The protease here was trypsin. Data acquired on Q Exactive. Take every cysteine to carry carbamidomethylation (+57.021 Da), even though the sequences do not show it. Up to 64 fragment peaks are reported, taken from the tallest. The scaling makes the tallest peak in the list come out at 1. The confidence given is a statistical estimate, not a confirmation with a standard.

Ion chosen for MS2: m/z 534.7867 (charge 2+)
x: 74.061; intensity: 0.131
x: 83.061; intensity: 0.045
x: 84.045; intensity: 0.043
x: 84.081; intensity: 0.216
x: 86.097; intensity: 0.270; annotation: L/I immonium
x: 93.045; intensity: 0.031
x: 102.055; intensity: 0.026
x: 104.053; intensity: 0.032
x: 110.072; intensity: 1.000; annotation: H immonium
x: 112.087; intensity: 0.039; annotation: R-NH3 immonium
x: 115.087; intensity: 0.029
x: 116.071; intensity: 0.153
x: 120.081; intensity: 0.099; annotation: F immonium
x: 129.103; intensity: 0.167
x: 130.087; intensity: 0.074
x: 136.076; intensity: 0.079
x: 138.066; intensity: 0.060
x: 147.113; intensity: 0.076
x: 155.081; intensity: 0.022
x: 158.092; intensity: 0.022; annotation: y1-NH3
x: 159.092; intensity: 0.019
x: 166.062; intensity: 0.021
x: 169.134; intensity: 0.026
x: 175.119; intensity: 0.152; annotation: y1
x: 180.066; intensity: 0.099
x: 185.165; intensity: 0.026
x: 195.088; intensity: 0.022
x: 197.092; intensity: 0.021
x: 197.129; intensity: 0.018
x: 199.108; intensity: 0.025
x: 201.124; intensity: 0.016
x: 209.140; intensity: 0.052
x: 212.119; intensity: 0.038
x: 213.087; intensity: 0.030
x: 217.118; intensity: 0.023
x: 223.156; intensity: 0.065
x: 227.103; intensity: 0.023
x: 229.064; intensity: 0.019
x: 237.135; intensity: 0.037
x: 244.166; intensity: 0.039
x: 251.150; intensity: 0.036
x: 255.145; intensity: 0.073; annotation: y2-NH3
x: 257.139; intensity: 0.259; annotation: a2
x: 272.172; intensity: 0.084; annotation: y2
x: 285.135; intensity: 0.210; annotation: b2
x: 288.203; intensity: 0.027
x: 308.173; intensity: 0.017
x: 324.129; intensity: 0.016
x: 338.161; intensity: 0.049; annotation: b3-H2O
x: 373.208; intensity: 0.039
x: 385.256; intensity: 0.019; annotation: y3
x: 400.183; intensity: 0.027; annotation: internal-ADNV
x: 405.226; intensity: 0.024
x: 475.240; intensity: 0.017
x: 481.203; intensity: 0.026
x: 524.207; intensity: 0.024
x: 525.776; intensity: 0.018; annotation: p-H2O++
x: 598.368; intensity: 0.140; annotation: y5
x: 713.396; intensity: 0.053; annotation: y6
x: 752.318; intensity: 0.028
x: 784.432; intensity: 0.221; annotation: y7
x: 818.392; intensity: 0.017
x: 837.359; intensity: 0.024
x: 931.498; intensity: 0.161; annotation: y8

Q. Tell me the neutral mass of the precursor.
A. First m/z − 1.00728, then × 2: 1067.559 Da.

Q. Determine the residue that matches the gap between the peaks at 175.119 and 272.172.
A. The two peaks differ by 97.053; this matches proline (P), residue mass 97.053.

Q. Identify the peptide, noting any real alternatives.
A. HFADNVIPR
Match confidence: 0.90

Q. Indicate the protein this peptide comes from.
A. 1,4-alpha-glucan branching enzyme (M514_08215, A0A085N793), residues 200 to 208 (other genes whose proteins hold it: 1).

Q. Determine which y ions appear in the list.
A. y1, y2, y3, y5, y6, y7 and y8.